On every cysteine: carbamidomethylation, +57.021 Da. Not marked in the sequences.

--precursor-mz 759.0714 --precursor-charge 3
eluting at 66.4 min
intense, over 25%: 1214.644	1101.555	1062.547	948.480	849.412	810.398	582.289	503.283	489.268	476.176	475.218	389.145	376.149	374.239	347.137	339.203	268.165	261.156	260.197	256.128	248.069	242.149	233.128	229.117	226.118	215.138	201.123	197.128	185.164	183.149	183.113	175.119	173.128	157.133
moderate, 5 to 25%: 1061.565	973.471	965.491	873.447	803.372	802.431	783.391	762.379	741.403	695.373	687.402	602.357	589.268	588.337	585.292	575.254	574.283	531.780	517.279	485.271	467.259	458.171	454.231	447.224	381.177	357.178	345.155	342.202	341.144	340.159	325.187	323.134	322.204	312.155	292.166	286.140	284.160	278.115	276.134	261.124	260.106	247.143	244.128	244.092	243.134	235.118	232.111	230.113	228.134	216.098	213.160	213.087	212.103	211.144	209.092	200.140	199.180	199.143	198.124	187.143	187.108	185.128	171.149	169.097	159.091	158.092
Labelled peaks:
m/z 1101.555: b9
m/z 261.156: y2
m/z 849.412: y7
m/z 948.480: y8
m/z 339.203: int. PQL
m/z 347.137: int. VSC
m/z 374.239: y3
m/z 1214.644: b10
m/z 503.283: y4
m/z 582.289: int. PQLQD
m/z 244.128: y2-NH3
m/z 873.447: b7
m/z 467.259: int. PQLQ
m/z 762.379: y6
m/z 357.178: int. LQD
m/z 602.357: y5
m/z 292.166: b2
m/z 342.202: int. LDI
m/z 517.279: b4
m/z 1061.565: y9
m/z 485.271: y4-H2O
m/z 695.373: int. PQLQDL
Shortlist:
1) KYPQLQDLDILVSCVEINK | 99%
Modified residues: only the fixed ones
Error: -0.3 ppm
Bond coverage: 12 of 18
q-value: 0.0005
Order taken from the database: K1-Y2, P3-Q4, L5-D7, L8-D9, N18-K19

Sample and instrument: Protease used: trypsin. MS2 fragmentation method: HCD.